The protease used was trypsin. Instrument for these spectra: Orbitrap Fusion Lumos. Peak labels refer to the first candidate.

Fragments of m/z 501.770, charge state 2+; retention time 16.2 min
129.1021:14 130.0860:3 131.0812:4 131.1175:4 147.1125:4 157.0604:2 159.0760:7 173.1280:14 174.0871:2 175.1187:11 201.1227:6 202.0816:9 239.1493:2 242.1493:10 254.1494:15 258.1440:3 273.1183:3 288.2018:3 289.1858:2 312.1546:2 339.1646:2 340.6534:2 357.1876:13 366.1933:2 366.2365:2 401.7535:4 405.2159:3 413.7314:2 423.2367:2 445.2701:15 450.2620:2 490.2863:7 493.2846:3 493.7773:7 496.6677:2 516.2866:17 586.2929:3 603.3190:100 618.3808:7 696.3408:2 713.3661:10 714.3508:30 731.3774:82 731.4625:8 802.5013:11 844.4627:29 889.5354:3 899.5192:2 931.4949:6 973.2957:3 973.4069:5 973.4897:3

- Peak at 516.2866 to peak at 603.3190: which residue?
  It works out to 87.0324, which fits serine (S) (residue mass 87.0320).

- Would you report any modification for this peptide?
  None to report.

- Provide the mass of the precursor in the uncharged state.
  1001.525 Da, obtained as 2 × (m/z − 1.00728).

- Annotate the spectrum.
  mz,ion
175.1187,y1 +R
288.2018,y2 +L
516.2866,y4 +NN
603.3190,y5 +S
731.3774,y6 +Q
366.1933,y6 2+
844.4627,y7 +L
931.4949,y8 +S
159.0760,b2 +AS
586.2929,y5-NH3
713.3661,y6-H2O
714.3508,y6-NH3
357.1876,y6-H2O 2+
413.7314,y7-H2O 2+
254.1494,b3-H2O
131.0812,a2
173.1280,internal SL-CO
174.0871,internal SN-CO
201.1227,internal SL
202.0816,internal SN
242.1493,internal LQ

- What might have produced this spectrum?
  - ASLQSNNLR (very strong)

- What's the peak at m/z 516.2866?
  Ion y4 is the peak at m/z 516.2866: the last 4 residues (NNLR), charge 1+.

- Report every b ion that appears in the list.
  b2.

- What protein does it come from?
  Ankyrin repeat-containing protein (SS50377_18572, V6LCU4), residues 447 to 455.

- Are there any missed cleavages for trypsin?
  No missed cleavages.